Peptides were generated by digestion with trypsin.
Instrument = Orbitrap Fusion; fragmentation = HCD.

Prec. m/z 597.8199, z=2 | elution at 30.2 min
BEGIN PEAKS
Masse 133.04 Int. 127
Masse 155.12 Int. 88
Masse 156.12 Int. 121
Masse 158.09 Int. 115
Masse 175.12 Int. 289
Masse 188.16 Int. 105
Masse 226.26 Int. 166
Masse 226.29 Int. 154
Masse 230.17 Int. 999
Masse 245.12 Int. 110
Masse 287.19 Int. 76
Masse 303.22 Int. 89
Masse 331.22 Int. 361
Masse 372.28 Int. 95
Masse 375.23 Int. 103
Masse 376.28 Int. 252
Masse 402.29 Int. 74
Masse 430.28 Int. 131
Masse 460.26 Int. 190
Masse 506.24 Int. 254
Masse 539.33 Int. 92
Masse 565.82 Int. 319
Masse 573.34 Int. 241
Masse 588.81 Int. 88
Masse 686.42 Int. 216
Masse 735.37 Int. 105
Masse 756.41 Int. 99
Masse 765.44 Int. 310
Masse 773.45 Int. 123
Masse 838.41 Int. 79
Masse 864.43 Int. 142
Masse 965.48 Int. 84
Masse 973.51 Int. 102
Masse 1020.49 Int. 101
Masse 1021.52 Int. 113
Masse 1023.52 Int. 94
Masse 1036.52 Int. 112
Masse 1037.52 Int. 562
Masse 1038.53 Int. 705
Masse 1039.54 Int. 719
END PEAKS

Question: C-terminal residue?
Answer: It is arginine (R).

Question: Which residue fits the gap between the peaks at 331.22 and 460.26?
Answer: With a residue mass of 129.04, glutamate (E) matches the gap of 129.04.

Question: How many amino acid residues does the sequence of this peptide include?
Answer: A total of 8 residues.

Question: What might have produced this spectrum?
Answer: [TMT6plex]-TELLSC[Carbamidomethyl]SR
Reliability: 99%

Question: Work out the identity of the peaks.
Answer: 175.12 is y1, 735.37 is y6, 331.22 is b1, 460.26 is b2, 573.34 is b3, 686.42 is b4, 773.45 is b5, 158.09 is y1-NH3, 245.12 is y2-NH3, 303.22 is a1, 588.81 is p-H2O^2, 133.04 is imm(C(cam)), 230.17 is intact tag

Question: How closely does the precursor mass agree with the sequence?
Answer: Theoretical m/z = 597.8211, thus error = -2.1 ppm.

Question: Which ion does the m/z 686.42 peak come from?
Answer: That peak, m/z 686.42, is b4: the first 4 residues (TELL), charge 1+.